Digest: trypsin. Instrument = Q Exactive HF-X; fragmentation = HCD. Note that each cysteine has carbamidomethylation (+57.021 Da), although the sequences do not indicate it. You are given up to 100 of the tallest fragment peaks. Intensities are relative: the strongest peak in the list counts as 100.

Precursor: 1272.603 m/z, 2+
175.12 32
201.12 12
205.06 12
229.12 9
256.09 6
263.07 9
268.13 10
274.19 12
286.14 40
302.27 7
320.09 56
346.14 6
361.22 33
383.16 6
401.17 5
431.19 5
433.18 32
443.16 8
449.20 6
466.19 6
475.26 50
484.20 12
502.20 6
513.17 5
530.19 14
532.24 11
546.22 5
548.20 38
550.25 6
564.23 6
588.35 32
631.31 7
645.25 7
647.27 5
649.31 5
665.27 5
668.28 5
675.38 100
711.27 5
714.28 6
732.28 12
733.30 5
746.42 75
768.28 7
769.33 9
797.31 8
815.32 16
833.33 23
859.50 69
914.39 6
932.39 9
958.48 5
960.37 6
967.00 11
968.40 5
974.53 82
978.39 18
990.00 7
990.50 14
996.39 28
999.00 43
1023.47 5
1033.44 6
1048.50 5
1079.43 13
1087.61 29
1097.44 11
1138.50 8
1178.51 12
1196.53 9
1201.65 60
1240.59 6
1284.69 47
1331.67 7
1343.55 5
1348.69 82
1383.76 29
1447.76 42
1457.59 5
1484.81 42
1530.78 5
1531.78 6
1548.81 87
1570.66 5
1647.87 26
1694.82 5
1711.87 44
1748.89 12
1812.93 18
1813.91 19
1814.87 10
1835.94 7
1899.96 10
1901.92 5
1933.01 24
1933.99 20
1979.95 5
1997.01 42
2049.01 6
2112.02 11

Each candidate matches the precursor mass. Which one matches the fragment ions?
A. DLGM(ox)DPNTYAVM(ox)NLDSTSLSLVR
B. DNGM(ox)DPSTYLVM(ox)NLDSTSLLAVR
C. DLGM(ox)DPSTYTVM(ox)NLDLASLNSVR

DLGM(ox)DPSTYTVM(ox)NLDLASLNSVR, labeled C. Tally of matched b and y ions: 11 for A, 2 for B and 31 for C.

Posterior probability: 99%
Peak labels: y(6) 675.38; y(14) 1548.81; y(12) 1348.69; y(9) 974.53; y(7) 746.42; y(8) 859.50; y(11) 1201.65; internal GM(ox)D 320.09; y(4) 475.26; y(12)-CH4SO 1284.69; y(15) 1711.87; y(18)^2 999.00; y(14)-CH4SO 1484.81; y(13) 1447.76; y(18) 1997.01; b(3) 286.14; b(5) 548.20; y(3) 361.22; y(5) 588.35; b(4) 433.18; y(1) 175.12; y(10) 1087.61; y(13)-CH4SO 1383.76; b(9) 996.39; y(15)-CH4SO 1647.87; y(18)-CH4SO 1933.01; b(8) 833.33; b(9)-H2O 978.39; y(16) 1812.93; b(8)-H2O 815.32; b(5)-H2O 530.19; y(18)-NH3^2 990.50; b(10)-H2O 1079.43; internal GM(ox) 205.06; a(2) 201.12; y(2) 274.19; b(7) 732.28; b(5)-CH4SO 484.20; b(11)-H2O 1178.51; y(19) 2112.02; b(10) 1097.44; y(18)-CH4SO^2 967.00; y(17) 1899.96; b(3)-H2O 268.13; b(8)-CH4SO 769.33; internal M(ox)D 263.07; b(2) 229.12; b(6) 645.25; y(17)-CH4SO 1835.94; y(18)-H2O^2 990.00; y(14)-NH3 1531.78; b(10)-CH4SO 1033.44; internal PSTY 449.20; b(7)-H2O 714.28; internal PSTYT 550.25; b(7)-CH4SO 668.28; a(9) 968.40; internal DPST 401.17; b(13) 1457.59; y(14)-H2O 1530.78; b(12) 1343.55